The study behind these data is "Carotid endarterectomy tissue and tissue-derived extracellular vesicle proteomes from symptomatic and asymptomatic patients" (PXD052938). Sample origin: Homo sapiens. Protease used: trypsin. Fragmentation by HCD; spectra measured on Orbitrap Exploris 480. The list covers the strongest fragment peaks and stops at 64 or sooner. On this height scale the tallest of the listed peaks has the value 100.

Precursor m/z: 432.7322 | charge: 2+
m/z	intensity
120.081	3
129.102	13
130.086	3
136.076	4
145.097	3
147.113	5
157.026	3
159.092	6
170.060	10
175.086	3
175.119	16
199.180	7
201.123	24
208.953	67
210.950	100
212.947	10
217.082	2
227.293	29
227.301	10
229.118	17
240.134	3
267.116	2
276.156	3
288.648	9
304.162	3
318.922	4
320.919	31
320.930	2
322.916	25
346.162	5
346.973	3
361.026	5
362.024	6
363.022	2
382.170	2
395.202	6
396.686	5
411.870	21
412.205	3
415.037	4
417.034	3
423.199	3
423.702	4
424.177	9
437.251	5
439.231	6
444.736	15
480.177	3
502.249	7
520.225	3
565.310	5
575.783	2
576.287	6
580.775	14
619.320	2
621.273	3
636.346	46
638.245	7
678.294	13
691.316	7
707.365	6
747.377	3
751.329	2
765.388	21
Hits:
1) VEAQYVR	very strong, 98%
Modified residues: none; Bond coverage: 5 of 6; Source protein: Lactadherin (MFGE8, Q08431); Position in protein: 200-206; Species: Homo sapiens
Peak identities:
mz,ion
175.12,y1
437.25,y3
565.31,y4
636.35,y5
765.39,y6
229.12,b2
619.32,y5-NH3
747.38,y6-H2O
201.12,a2
136.08,Y immonium